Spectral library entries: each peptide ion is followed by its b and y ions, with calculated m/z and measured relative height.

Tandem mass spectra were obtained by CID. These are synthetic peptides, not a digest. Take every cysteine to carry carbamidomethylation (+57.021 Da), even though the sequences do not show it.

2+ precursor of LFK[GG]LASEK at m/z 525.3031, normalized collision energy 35
217.616 2 y4++
261.160 17 b2
274.158 2 y5++
276.155 4 y2
308.694 3 b4++
344.213 2 b5++
363.187 28 y3
387.729 6 b6++
395.227 18 y6++
434.225 22 y4
452.250 14 b7++
468.761 100 y7++
503.298 60 b3
547.309 54 y5
616.382 17 b4
687.419 27 b5
774.451 5 b6
789.446 76 y6
903.493 15 b7
936.515 9 y7

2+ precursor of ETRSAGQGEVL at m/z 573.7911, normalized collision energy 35
231.098 14 b2
360.213 1 y3
387.199 3 b3
417.234 5 y4
458.746 23 y9++
508.244 100 b10++
509.270 9 y10++
545.268 8 b5
602.289 6 b6
730.348 8 b7
760.384 3 y8
787.369 4 b8
916.485 30 y9
1015.480 4 b10

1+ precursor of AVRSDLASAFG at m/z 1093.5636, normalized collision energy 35
327.214 2 b3
414.246 5 b4
529.273 100 b5
565.298 2 y6
642.357 19 b6
713.394 9 b7
767.357 1 y8
800.426 15 b8
871.463 24 b9
923.458 7 y9
1018.532 47 b10
1022.527 4 y10

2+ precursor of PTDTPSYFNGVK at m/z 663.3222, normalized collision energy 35
199.108 4 b2
246.181 1 y2
314.135 14 b3
415.182 23 b4
417.246 4 y4
456.235 3 y8++
506.759 14 y9++
512.235 3 b5
564.314 7 y5
599.267 4 b6
614.796 3 y11++
727.377 7 y6
762.330 3 b7
814.409 6 y7
909.399 3 b8
911.462 100 y8
1012.510 17 y9
1127.537 32 y10
1179.532 3 b11
1228.584 11 y11

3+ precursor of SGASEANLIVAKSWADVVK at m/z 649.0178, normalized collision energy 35
216.098 5 b3
246.181 2 y2
303.130 3 b4
345.250 3 y3
402.716 1 y7++
432.173 3 b5
460.277 8 y4
466.764 1 y8++
502.282 1 y9++
503.210 2 b6
531.314 12 y5
551.816 1 y10++
571.314 4 b12++
608.358 18 y11++
614.830 7 b13++
617.253 6 b7
707.870 1 b14++
717.393 11 y6
721.922 12 y13++
730.337 7 b8
743.388 4 b15++
757.440 22 y14++
800.902 4 b16++
804.425 19 y7
821.962 15 y15++
843.421 3 b9
850.436 3 b17++
865.478 100 y16++
899.970 4 b18++
900.996 25 y17++
929.507 11 y18++
1141.621 1 b12

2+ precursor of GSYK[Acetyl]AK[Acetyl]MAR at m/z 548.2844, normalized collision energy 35
175.119 17 y1
246.156 27 y2
308.124 3 b3
360.190 2 b6++
377.197 58 y3
394.726 19 y6++
425.710 14 b7++
461.229 4 b8++
476.258 84 y7++
478.230 36 b4
519.774 11 y8++
618.339 100 y5
719.372 40 b6
788.445 35 y6
850.413 32 b7
921.450 34 b8
951.508 5 y7

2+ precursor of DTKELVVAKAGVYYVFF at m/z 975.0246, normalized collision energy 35
313.155 5 y2
412.223 2 y3
474.219 4 b4
575.286 5 y4
582.808 3 y10++
587.304 8 b5
606.353 1 b12++
632.342 2 y11++
681.876 9 y12++
686.372 33 b6
687.885 12 b13++
738.350 12 y5
769.417 30 b14++
785.440 43 b7
818.951 100 b15++
837.418 4 y6
856.477 41 b8
866.987 8 y15++
892.485 89 b16++
894.440 8 y7
917.511 23 y16++
965.477 9 y8
984.572 6 b9
1055.609 16 b10
1093.572 23 y9
1112.631 9 b11
1164.609 28 y10
1211.699 30 b12
1263.677 25 y11
1362.746 7 y12
1374.763 17 b13
1475.830 4 y13
1537.826 8 b14
1604.872 3 y14
1636.895 6 b15

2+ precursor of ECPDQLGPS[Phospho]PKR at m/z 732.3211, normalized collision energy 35
290.081 10 b2
361.173 10 y6++
387.133 3 b3
400.267 38 y3
481.745 25 y8++
502.160 16 b4
539.258 36 y9++
567.265 7 y4
587.784 100 y10++
630.219 40 b5
645.265 8 b11++
664.318 24 y5
667.800 97 y11++
721.339 33 y6
743.303 4 b6
800.324 3 b7
834.423 18 y7
962.482 14 y8
1064.375 2 b9
1077.509 5 y9
1174.562 26 y10
1289.523 11 b11